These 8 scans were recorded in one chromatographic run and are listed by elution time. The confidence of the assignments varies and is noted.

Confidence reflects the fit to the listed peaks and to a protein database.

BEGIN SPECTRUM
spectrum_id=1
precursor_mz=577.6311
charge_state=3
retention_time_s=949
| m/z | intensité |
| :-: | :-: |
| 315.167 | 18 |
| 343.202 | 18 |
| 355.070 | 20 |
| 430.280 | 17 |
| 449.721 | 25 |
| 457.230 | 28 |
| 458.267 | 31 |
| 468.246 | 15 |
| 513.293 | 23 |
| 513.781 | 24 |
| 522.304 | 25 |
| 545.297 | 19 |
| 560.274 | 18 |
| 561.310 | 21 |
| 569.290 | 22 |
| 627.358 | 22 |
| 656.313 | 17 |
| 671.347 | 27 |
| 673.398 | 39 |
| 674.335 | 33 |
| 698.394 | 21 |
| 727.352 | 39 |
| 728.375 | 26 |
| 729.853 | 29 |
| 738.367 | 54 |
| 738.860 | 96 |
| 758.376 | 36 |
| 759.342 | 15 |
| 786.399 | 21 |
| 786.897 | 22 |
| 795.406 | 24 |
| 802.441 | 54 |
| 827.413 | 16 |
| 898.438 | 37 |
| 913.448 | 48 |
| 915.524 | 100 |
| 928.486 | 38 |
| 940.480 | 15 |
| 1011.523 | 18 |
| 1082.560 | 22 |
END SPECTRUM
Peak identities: no assignments
Best candidate: unassigned

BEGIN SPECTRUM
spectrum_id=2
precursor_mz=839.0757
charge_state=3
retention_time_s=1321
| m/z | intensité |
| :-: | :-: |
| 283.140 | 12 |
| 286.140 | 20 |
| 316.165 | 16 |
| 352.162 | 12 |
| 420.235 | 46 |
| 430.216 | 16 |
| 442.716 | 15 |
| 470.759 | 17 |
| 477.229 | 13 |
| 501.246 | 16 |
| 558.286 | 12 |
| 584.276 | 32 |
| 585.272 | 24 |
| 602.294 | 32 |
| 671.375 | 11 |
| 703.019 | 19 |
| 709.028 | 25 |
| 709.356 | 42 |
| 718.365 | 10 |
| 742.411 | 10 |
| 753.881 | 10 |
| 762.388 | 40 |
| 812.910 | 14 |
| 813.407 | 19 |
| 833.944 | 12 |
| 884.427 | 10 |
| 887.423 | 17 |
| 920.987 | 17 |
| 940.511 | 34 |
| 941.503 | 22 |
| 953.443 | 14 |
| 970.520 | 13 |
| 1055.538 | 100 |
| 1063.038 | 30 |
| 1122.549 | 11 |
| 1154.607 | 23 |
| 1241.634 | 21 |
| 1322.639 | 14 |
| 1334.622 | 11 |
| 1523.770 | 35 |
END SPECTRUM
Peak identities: no assignments
Best candidate: unidentified

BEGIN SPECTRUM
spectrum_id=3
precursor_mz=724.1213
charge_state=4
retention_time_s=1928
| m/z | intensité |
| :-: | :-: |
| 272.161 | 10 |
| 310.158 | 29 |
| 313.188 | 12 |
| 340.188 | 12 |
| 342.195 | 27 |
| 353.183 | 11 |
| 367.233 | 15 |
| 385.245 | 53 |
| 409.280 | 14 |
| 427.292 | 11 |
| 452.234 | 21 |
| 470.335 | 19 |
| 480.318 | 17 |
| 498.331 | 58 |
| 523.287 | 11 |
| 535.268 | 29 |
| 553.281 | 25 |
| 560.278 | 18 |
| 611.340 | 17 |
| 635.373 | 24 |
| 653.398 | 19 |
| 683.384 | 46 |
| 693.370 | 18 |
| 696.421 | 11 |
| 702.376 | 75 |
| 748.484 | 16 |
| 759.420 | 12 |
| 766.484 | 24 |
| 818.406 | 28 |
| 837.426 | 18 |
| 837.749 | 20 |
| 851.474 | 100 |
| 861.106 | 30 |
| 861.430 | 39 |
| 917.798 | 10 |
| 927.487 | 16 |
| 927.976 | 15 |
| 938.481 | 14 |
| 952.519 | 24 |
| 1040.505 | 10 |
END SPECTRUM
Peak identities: y8 at 818.406; y12(2+) at 635.373; y18(2+) at 927.487; y23(3+) at 837.426; y24(3+) +A at 861.106; y26(3+) +AV at 917.798; b4 at 313.188; b10 at 1040.505; y13-NH3(2+) at 683.384
Best candidate: AAAVAYETLQPDDGSLPLLKPMSEVAGK + a sodium ion in place of a proton (+21.982 Da) (site open), 40% or something unlisted, 60%

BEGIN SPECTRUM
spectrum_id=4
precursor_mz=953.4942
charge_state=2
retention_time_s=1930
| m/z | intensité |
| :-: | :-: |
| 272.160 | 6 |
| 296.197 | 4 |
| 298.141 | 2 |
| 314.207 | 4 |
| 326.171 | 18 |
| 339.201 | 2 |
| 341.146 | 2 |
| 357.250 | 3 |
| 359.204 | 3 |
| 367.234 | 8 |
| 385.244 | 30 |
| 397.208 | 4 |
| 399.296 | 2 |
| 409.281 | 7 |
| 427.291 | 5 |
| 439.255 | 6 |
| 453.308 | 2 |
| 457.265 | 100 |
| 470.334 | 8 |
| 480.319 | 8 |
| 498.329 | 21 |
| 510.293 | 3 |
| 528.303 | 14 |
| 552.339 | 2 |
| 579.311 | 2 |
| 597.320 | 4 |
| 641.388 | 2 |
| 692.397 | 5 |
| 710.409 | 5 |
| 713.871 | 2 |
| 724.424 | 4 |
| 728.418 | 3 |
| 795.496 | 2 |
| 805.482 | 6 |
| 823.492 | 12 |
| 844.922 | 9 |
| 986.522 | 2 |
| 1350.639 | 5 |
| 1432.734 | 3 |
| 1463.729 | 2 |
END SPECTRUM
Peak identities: y3 +PSR at 359.204; y10 at 986.522
Best candidate: HVELPGGEVSAAALVDPSR picked at isotope +2, 50% or ASLDERLAPPAESRTHR, 10% or something unlisted, 40%
The evidence is split between these peptides.

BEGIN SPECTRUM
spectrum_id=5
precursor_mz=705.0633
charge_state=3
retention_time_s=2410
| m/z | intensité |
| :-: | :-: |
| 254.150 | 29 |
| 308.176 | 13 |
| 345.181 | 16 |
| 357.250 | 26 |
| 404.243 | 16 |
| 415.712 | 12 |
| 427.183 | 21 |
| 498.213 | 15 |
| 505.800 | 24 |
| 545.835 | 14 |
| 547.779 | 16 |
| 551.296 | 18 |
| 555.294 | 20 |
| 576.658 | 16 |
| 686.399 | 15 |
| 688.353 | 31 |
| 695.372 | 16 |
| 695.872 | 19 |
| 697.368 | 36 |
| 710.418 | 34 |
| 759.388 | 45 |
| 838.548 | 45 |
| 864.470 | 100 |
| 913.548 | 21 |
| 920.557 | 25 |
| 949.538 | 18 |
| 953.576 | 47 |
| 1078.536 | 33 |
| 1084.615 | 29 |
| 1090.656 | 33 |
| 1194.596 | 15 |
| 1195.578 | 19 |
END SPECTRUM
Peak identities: y5 at 551.296; y6 +H at 688.353; y7 +A at 759.388; y10 +GYV at 1078.536; b6 at 710.418; b7(2+) +P at 404.243; b8 +L at 920.557; b10 +IG at 1090.656; b10(2+) at 545.835
Best candidate: TRPELLPLIGYVAHSAAFR picked at isotope +2, 90%
Molecular formula: C98H155N27O25
Taxon: Myxococcus xanthus

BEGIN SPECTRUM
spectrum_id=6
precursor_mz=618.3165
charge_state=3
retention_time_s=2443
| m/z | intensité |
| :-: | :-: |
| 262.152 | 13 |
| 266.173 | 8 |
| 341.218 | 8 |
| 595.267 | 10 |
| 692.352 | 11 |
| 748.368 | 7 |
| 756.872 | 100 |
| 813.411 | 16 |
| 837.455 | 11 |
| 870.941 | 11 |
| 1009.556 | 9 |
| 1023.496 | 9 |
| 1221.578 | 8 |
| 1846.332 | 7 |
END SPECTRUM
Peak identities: y2 +SR at 262.152; y6 at 692.352; y11(2+) at 595.267; y14(2+) +PLL at 756.872; y15(2+) +I at 813.411; b3 +LNI at 341.218; y14-NH3(2+) at 748.368
Best candidate: LNIPLLSAAMDTVTESR with a sodium ion in place of a proton (+21.982 Da) (unlocalised), 40% or something unlisted, 60%

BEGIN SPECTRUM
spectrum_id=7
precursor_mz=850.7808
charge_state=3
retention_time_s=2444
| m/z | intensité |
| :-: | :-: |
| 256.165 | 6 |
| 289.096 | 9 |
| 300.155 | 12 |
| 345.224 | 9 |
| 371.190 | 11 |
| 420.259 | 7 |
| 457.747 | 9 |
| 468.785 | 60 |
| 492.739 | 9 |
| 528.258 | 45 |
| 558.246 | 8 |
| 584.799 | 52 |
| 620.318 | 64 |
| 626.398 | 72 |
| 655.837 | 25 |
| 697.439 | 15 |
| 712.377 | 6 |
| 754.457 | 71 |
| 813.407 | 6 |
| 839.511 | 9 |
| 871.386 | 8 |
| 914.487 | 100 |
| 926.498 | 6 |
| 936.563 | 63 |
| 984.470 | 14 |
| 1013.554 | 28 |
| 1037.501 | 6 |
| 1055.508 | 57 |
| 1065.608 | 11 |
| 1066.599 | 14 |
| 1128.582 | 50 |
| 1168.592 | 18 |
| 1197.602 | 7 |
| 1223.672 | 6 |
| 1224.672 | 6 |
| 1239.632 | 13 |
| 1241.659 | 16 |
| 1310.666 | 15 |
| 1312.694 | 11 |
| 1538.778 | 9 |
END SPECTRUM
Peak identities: no assignments
Best candidate: unidentified

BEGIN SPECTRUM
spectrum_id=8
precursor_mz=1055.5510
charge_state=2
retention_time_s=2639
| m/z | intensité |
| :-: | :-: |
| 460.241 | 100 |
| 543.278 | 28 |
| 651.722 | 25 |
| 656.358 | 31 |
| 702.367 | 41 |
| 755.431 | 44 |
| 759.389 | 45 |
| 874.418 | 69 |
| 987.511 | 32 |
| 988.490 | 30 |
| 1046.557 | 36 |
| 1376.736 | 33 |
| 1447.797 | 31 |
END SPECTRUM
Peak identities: y4 at 460.241; y6 +EL at 702.367; y7 +G at 759.389; y8 +N(+0.98) at 874.418; y9 +L at 987.511; y12 +YLL at 1376.736; precursor-H2O(2+) at 1046.557
Best candidate: SSFLEVAYLLLN(+0.98)GELPSEK, 90%
Molecular formula: C97H152N20O32
Taxon: Myxococcus xanthus

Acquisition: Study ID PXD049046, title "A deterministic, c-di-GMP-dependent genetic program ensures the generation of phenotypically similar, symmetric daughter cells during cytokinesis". The sample was prepared from Myxococcus xanthus. Sample details: material: cells; treatment: biotin 100 µM and cephalexin 35 µg/ml; time: 4 h; medium: 1% CTT liquid medium; extract: streptavidin enrichment of biotinylated proteins, on-bead tryptic digest. Digestion protease: trypsin. The spectra come from Orbitrap Exploris 480, and fragmentation was by HCD.